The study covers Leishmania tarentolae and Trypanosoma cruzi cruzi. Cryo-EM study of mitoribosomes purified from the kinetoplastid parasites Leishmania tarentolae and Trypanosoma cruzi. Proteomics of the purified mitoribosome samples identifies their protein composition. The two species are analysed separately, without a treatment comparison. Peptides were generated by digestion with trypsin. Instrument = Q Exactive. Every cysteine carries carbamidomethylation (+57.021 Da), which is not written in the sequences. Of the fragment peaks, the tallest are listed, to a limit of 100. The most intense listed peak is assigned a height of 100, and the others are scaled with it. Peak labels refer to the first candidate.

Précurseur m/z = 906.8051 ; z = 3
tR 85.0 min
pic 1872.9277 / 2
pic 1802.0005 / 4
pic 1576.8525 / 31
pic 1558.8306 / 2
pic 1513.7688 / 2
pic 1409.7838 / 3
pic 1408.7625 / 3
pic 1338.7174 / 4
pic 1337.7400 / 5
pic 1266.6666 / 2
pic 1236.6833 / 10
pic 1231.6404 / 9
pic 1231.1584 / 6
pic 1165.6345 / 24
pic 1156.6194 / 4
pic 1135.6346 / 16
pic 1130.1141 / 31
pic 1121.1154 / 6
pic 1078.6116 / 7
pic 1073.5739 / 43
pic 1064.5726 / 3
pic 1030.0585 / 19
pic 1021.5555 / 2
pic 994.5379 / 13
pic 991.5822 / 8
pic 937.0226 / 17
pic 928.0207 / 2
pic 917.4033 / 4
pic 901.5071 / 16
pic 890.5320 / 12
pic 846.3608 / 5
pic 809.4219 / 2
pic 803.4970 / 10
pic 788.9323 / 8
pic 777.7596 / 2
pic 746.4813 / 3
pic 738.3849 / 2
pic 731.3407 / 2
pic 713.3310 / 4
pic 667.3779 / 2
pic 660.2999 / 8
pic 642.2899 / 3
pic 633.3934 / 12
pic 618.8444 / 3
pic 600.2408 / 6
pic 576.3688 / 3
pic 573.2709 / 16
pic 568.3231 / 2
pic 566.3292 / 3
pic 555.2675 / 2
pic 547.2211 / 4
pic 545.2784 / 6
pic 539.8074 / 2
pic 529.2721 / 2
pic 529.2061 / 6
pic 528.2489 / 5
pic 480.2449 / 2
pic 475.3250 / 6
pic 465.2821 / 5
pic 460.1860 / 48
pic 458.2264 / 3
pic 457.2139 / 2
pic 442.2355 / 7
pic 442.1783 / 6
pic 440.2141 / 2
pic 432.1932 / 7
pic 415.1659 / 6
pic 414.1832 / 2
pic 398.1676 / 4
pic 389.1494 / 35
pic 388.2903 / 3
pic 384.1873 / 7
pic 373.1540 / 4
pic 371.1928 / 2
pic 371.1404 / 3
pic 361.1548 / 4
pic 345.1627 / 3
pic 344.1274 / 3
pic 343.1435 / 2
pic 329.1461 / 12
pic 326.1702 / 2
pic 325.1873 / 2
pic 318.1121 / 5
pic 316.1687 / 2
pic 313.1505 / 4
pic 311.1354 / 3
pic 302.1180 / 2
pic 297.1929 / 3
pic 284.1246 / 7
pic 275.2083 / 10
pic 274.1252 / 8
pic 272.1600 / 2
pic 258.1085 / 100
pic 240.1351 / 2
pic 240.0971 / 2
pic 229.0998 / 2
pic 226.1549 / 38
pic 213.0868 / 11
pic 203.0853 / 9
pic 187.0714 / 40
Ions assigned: 275.2083 = y2 | 388.2903 = y3 | 475.3250 = y4 | 576.3688 = y5 | 633.3934 = y6 | 746.4813 = y7 | 803.4970 = y8 | 890.5320 = y9 | 991.5822 = y10 | 1078.6116 = y11 | 539.8074 = y11++ | 1135.6346 = y12 | 568.3231 = y12++ | 1236.6833 = y13 | 618.8444 = y13++ | 1337.7400 = y14 | 1408.7625 = y15 | 1576.8525 = y17 | 788.9323 = y17++ | 1802.0005 = y19 | 901.5071 = y19++ | 937.0226 = y20++ | 994.5379 = y21++ | 1030.0585 = y22++ | 1073.5739 = y23++ | 1130.1141 = y24++ | 1165.6345 = y25++ | 1231.1584 = y26++ | 1266.6666 = y27++ | 187.0714 = b2 | 258.1085 = b3 | 389.1494 = b4 | 460.1860 = b5 | 573.2709 = b6 | 660.2999 = b7 | 731.3407 = b8 | 846.3608 = b9 | 917.4033 = b10 | 1558.8306 = y17-H2O | 928.0207 = y20-H2O++ | 1064.5726 = y23-H2O++ | 1121.1154 = y24-H2O++ | 1156.6194 = y25-H2O++ | 240.0971 = b3-H2O | 371.1404 = b4-H2O | 442.1783 = b5-H2O | 642.2899 = b7-H2O | 713.3310 = b8-H2O | 361.1548 = a4 | 432.1932 = a5 | 545.2784 = a6 | 203.0853 = int. AM | 226.1549 = int. PK | 240.1351 = int. PAA | 272.1600 = int. ALS | 284.1246 = int. DAP | 297.1929 = int. APK | 316.1687 = int. MAL | 465.2821 = int. PKPAA | 566.3292 = int. PKPAAT
Proposed sequence: DAAMALSADAPKPAATTGSTSGIGTSIKK
Estimated confidence: 99%
PTMs: none | Error: +1.1 ppm | Cleavages seen: 24 of 28 | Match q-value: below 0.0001 | Protein match: Uncharacterized protein (LtaPh_1706900, A0A640KEJ8) | Order not fixed by the main ion series: D1-A2, P11-K12, P13-A14